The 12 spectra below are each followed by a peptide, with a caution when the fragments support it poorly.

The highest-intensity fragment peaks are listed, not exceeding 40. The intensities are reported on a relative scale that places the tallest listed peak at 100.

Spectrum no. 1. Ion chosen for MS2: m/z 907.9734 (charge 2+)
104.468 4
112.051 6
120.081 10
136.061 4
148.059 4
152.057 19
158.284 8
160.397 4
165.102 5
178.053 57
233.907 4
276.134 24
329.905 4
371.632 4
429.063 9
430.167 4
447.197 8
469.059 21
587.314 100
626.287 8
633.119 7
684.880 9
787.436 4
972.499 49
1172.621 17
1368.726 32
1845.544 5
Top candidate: FQGNPVTVANSIPQAGSK
Estimated probability: 0.90
Lower-ranked matches: -
Peaks accounted for: 120.081 imm(F), 276.134 b2, 430.167 b4-NH3, 447.197 b4, 587.314 y6, 626.287 b6-NH3, 684.880 y14++, 787.436 y8, 972.499 y10, 1172.621 y12, 1368.726 y14

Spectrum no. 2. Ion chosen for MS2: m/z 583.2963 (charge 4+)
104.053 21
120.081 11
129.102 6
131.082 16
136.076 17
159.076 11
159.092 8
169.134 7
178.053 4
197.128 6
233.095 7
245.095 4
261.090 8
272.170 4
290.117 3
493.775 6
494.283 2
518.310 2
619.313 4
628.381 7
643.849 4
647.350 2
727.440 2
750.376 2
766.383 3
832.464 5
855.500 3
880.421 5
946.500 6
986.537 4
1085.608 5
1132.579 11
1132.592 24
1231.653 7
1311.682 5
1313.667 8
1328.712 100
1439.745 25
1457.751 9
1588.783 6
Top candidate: KLM[Oxidation]TEFNYNSVMQVPRVEK via the M+1 peak
Estimated probability: 0.98
Lower-ranked matches: -
Peaks accounted for: 104.053 imm(M), 120.081 imm(F), 129.102 y1-H2O, 136.076 imm(Y), 493.775 y8++, 619.313 b5, 628.381 y5, 643.849 y11++, 727.440 y6, 766.383 b6, 855.500 y7, 880.421 b7, 986.537 y8, 1085.608 y9

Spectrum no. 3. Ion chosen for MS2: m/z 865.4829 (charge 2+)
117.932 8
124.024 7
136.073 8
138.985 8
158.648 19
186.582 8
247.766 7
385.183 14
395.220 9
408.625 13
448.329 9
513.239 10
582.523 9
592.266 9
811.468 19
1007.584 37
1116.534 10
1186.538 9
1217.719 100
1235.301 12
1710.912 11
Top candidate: AGQQQPLPVPPLLESR
Estimated probability: 0.90
Lower-ranked matches: -
Peaks accounted for: 385.183 b4, 513.239 b5, 811.468 y7, 1007.584 y9, 1217.719 y11

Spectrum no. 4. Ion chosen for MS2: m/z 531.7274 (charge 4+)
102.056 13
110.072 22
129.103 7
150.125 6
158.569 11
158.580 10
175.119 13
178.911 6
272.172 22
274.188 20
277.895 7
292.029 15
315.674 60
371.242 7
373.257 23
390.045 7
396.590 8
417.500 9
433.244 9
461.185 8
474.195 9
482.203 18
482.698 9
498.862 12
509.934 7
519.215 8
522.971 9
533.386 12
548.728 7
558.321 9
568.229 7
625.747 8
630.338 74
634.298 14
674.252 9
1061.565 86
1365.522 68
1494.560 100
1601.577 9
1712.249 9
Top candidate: C[Pyro-carbamidomethyl]RHSHEHHADDEPC[Carbamidomethyl]VVR
Estimated probability: 0.35
Lower-ranked matches: other - 0.65
Peaks accounted for: 102.056 imm(E), 110.072 imm(H), 175.119 y1, 274.188 y2, 315.674 y5++, 373.257 y3, 417.500 b10+++, 498.862 b12+++, 568.229 b9++, 625.747 b10++, 630.338 y5, 674.252 b11-H2O++, 1365.522 b11, 1494.560 b12

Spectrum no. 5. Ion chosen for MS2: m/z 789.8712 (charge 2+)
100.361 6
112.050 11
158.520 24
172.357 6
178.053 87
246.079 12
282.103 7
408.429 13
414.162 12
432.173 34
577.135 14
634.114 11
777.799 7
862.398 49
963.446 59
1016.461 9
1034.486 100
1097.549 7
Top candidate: SGASEIATGNNDLSSR
Estimated probability: 0.90
Lower-ranked matches: -
Peaks accounted for: 414.162 b5-H2O, 432.173 b5, 862.398 y8, 963.446 y9, 1016.461 y10-H2O, 1034.486 y10

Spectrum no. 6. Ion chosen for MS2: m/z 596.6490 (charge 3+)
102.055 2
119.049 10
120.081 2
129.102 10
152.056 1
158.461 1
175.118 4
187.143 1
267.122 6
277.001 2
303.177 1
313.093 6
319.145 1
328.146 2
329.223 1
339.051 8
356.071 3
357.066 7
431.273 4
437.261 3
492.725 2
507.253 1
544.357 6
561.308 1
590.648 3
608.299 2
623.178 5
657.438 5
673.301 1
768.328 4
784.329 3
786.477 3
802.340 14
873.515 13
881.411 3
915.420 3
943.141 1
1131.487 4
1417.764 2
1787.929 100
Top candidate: M[Oxidation]QLNST[Dehydrated]EISELIKQR
Estimated probability: 0.30
Lower-ranked matches: M[Oxidation]QLNS[Dehydrated]TEISELIKQR - 0.25; M[Oxidation]QLNSTE[Dehydrated]ISELIKQR - 0.20; other - 0.25
The fragments leave the site open.
Peaks accounted for under the best match: 102.055 imm(E), 175.118 y1, 303.177 y2, 329.223 y5++, 431.273 y3, 437.261 y7++, 544.357 y4, 590.648 p-H2O+++, 657.438 y5, 673.301 b6, 784.329 b7-H2O, 786.477 y6, 802.340 b7, 873.515 y7, 915.420 b8, 1131.487 b10, 1787.929 p

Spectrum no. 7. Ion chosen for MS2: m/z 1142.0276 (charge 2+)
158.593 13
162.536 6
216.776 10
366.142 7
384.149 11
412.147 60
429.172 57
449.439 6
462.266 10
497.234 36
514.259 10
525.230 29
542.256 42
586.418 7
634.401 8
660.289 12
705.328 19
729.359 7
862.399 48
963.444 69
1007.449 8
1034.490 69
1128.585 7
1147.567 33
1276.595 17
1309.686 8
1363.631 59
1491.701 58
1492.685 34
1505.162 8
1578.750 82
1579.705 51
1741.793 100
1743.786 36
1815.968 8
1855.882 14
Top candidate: N[Deamidated]GANAIYSGASEIATGNNDLSSR
Estimated probability: 0.75
Lower-ranked matches: NGAN[Deamidated]AIYSGASEIATGNNDLSSR - 0.15
The fragments leave the site open.
Peaks accounted for under the best match: 412.147 b5-NH3, 429.172 b5, 462.266 y4, 514.259 a6, 525.230 b6-NH3, 542.256 b6, 705.328 b7, 862.399 y8, 963.444 y9, 1007.449 b11, 1034.490 y10, 1147.567 y11, 1276.595 y12, 1363.631 y13, 1491.701 y15, 1578.750 y16, 1741.793 y17

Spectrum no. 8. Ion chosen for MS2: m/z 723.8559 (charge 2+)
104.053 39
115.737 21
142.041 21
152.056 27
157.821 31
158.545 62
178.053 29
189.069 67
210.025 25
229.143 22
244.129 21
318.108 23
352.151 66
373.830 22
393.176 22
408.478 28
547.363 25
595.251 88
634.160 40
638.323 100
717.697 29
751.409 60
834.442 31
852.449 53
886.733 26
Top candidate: NSHSVIITPGYGMA
Estimated probability: 0.60
Lower-ranked matches: other - 0.40
Peaks accounted for: 104.053 imm(M), 595.251 y6, 638.323 b6, 751.409 b7, 834.442 b8-H2O, 852.449 b8

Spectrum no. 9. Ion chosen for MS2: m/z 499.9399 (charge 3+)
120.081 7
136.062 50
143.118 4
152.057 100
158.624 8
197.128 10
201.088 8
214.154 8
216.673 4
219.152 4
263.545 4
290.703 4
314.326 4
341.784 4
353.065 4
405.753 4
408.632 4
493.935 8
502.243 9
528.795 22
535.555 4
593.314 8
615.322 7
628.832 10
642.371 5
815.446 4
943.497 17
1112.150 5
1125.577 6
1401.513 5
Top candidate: QIAEIGASLIKHW[Dioxidation]
Estimated probability: 0.85
Lower-ranked matches: other - 0.15
Peaks accounted for: 214.154 a2, 493.935 p-H2O+++, 502.243 y3, 528.795 y9++, 593.314 y10++, 615.322 y4, 628.832 y11++, 815.446 y6, 943.497 y8

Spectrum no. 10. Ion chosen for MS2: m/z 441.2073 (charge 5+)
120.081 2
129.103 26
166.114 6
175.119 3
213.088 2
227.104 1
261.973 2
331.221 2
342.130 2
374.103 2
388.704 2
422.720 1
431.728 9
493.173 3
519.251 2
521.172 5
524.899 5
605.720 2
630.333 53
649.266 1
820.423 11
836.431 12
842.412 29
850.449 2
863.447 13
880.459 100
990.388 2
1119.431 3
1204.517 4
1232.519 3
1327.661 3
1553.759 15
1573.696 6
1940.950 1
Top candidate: M[Oxidation]D[Dehydrated]EFKPEDELKPDPSDRR
Estimated probability: 0.60
Lower-ranked matches: M[Oxidation]DE[Dehydrated]FKPEDELKPDPSDRR - 0.30
The fragments leave the site open.
Peaks accounted for under the best match: 120.081 imm(F), 166.114 y2++, 175.119 y1, 213.088 int(PD), 227.104 int(PE), 331.221 y2, 342.130 int(PED), 374.103 b3, 493.173 a4, 521.172 b4, 524.899 b13+++, 630.333 y5, 649.266 b5, 842.412 y7, 990.388 b8, 1119.431 b9, 1204.517 a10, 1232.519 b10, 1327.661 y11, 1553.759 y13, 1940.950 y16-NH3

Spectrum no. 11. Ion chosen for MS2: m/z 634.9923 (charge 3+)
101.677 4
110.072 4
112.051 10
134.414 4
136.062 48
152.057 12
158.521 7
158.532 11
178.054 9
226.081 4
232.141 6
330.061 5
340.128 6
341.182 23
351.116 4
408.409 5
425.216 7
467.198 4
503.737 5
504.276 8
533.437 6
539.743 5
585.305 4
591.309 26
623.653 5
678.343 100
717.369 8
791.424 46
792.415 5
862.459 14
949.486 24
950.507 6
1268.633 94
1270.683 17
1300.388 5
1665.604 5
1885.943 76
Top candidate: QNNINKNQSALSSSIER
Estimated probability: 0.90
Lower-ranked matches: -
Peaks accounted for: 226.081 b2-NH3, 340.128 b3-NH3, 504.276 y4, 591.309 y5, 678.343 y6, 717.369 y13++, 791.424 y7, 862.459 y8, 949.486 y9

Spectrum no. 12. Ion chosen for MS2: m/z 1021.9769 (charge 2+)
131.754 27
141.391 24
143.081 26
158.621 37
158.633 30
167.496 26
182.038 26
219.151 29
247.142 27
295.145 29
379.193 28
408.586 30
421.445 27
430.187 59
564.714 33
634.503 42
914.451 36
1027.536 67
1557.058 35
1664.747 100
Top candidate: AASEAVKDAALSC[Carbamidomethyl]DQFFVN
Estimated probability: 0.90
Lower-ranked matches: -
Peaks accounted for: 143.081 b2, 247.142 int(FV), 295.145 int(FF), 379.193 y3, 430.187 b5, 914.451 b10, 1027.536 b11, 1664.747 b16

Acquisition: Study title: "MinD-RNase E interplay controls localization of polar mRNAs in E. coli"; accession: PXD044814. The biological source of the sample is Escherichia coli. Minicells purified and lysed; anti-GFP pull-down of MS2-GFP-bound mRNA-protein complexes; on-bead trypsin digestion, C18 stage tips; nano-UPLC (Easy-nLC1000) 240-min gradient on Q Exactive Plus, HCD; MaxQuant/Perseus analysis. Digestion was done with trypsin. Which instrument? Q Exactive Plus. Multiply charged fragments may be listed at their singly charged m/z, since the data were charge-deconvoluted.